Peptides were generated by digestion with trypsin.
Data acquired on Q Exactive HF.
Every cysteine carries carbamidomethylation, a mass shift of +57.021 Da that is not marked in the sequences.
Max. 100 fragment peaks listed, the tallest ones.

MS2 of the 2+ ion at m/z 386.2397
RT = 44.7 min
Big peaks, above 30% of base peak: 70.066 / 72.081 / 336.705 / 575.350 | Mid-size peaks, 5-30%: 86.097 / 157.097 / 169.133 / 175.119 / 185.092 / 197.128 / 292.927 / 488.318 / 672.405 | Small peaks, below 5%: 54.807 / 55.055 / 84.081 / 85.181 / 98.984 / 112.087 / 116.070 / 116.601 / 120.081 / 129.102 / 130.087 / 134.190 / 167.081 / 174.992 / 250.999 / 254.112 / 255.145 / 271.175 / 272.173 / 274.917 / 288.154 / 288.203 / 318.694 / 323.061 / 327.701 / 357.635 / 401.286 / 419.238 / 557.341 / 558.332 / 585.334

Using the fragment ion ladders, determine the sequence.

Neutral mass 770.465 Da (precursor m/z 386.2397, 2+).

Beginning at water plus a proton (19.018), read the y ions from the C-terminus:
y1 175.119: +156.101 = R
y2 288.203: +113.084 = L/I
y3 401.286: +113.083 = L/I
y4 488.318: +87.032 = S
y5 575.350: +87.032 = S
y6 672.405: +97.055 = P
Subtracting the last y ion from MH+: 99.07 = V

Answer: the peptide is VPSSLIR, with calculated mass 770.465 Da. The masses do not tell L from I, so that choice is not read from the ladders.

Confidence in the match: confident
Interpreted peaks: immonium P (70.07), immonium V (72.08), immonium L/I (86.10), immonium R-NH3 (112.09), internal PS-CO (157.10), internal PS-H2O (167.08), a2+ (169.13), y1+ (175.12), internal PS (185.09), b2+ (197.13), y2-NH3+ (271.18), internal SSL (288.15), y2+ (288.20), y6-H2O++ (327.70), y6++ (336.71), y3+ (401.29), y4+ (488.32), y5-H2O+ (557.34), y5+ (575.35), y6+ (672.41)